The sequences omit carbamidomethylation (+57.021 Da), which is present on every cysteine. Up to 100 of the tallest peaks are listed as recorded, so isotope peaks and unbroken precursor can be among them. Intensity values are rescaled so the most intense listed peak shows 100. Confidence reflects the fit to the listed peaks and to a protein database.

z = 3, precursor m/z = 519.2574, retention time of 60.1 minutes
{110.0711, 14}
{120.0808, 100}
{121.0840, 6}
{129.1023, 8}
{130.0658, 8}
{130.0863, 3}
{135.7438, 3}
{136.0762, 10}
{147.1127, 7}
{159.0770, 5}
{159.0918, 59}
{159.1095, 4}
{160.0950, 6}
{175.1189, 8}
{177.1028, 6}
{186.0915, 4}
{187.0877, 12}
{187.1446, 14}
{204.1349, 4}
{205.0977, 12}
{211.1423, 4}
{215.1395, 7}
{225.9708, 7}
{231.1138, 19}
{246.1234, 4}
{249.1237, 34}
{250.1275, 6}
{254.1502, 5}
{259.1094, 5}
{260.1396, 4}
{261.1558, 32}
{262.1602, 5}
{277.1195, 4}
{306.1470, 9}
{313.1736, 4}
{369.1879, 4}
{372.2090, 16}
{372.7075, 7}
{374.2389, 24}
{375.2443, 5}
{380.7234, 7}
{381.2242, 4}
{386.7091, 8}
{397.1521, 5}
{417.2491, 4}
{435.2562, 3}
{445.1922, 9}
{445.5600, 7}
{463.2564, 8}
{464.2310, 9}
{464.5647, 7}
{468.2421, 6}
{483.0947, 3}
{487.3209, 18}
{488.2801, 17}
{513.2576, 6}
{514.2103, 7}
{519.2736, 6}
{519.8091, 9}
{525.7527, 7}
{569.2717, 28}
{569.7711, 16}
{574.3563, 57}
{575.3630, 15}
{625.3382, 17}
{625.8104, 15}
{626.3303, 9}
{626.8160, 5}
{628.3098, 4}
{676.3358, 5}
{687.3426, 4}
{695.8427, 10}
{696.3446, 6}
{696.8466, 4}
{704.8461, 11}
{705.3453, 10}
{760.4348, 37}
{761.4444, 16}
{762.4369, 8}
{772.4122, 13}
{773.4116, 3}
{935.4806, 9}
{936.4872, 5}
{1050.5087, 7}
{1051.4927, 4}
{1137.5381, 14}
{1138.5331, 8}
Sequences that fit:
  FGTLSDYFHALER 0.99
PTMs: none; Formula: C72H102N18O21; Calculated mass: 1554.7467 Da; Precursor mass error: +2.4 ppm; Explained intensity: 44%; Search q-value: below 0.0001; Stretches of unproven order: L11-E12
Peak assignments: imm(H) (110.0711); imm(F) (120.0808); imm(F) isotope (121.0840); imm(Y) (136.0762); GT internal (159.0770); y1 (175.1189); a2 (177.1028); b2-H2O (187.0877); TL-CO internal (187.1446); b2 (205.0977); TL internal (215.1395); b3 (306.1470); y5++ (313.1736); y6++ (386.7091); y3 (417.2491); y7++ (468.2421); y4 (488.2801); precursor-H2O+++ (513.2576); y8++ (525.7527); y9++ (569.2717); y9++ isotope (569.7711); y5 (625.3382); y10++ (625.8104); y11++ (676.3358); y12-H2O++ (695.8427); y12-H2O++ isotope (696.3446); y12-H2O++ 2nd isotope (696.8466); y12++ (704.8461); y12++ isotope (705.3453); y6 (772.4122); y6 isotope (773.4116); y7 (935.4806); y7 isotope (936.4872); y8 (1050.5087); y9 (1137.5381); y9 isotope (1138.5331)
Probably co-isolated: EFWSLLGGK (2+, m/z 518.78): y1 (147.1127); y2 (204.1349); y3 (261.1558); b2 (277.1195); y4 (374.2389); y5 (487.3209); y6 (574.3563); y7 (760.4348)

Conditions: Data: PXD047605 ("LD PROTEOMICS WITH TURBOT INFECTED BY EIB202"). The analysed material came from Scophthalmus maximus. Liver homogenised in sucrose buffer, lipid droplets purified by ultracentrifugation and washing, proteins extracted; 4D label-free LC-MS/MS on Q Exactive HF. The sample: material: liver lipid droplets; time: 48 hours post-injection; treatment: PBS injection (control). For digestion, trypsin was used. Instrument: Q Exactive HF (fragmentation by HCD).